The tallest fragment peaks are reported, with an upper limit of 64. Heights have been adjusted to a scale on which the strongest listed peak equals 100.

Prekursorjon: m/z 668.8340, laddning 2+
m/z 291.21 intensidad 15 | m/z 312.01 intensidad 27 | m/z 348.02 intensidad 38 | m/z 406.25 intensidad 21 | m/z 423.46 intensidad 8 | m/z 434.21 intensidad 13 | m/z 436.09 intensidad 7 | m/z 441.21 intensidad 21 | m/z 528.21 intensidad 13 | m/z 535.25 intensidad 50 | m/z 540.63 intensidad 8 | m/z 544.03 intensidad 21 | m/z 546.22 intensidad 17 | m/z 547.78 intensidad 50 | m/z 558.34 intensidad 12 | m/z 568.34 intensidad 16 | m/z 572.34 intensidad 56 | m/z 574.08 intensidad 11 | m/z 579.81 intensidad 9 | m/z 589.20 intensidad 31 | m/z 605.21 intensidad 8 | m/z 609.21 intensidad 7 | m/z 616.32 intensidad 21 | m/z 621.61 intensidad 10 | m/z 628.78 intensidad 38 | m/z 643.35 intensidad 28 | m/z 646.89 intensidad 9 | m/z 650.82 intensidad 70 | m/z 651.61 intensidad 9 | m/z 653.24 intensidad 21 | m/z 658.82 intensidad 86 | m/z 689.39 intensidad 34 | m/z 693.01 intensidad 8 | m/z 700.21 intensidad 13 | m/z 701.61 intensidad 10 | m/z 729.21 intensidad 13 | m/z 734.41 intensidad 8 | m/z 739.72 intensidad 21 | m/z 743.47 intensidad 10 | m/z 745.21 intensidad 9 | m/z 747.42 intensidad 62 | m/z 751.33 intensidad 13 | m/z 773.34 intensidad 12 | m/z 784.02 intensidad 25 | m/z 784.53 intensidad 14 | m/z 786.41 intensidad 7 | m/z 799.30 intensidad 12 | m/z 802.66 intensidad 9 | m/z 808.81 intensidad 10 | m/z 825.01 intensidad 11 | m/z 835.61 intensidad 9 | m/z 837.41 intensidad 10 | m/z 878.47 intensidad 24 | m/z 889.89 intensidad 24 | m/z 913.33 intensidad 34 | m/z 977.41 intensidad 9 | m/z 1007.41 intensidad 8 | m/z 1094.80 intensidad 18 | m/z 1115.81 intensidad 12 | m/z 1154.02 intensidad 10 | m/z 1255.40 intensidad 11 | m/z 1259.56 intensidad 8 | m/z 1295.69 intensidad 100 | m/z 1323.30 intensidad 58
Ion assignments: 291.21 y3 +SGK, 406.25 y4 +D, 535.25 y5 +E, 747.42 y7 +VL, 878.47 y8 +M, 1007.41 y9 +E, 547.78 y10 2+ +S, 689.39 b6, 441.21 b4-H2O, 572.34 b5-H2O
Best match: EISEMVLEDSGK [high, 99%]
Mods: none | Monoisotopic mass: 1335.6228 Da | Mass error: +22.9 ppm | Explained intensity: 25% | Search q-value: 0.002 | Source protein: Uncharacterized protein (dnm_084240, A0A975BV51) | Position in protein: 28-39 | Protein's organism: Desulfonema magnum | Neutral mass: 1335.653 Da | Residues the ladder does not order: E1-I2, S10-K12

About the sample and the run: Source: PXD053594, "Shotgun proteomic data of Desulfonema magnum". This sample is of Desulfonema magnum str. Montpellier origin. Recorded for this sample: material: cells; medium: succinate; extract: whole-cell lysate, in-solution tryptic digest (shotgun). The peptides result from digestion with trypsin. Mass spectrometer: Bruker Daltonics amaZon series. Expect fragment mass errors of up to 0.5 m/z.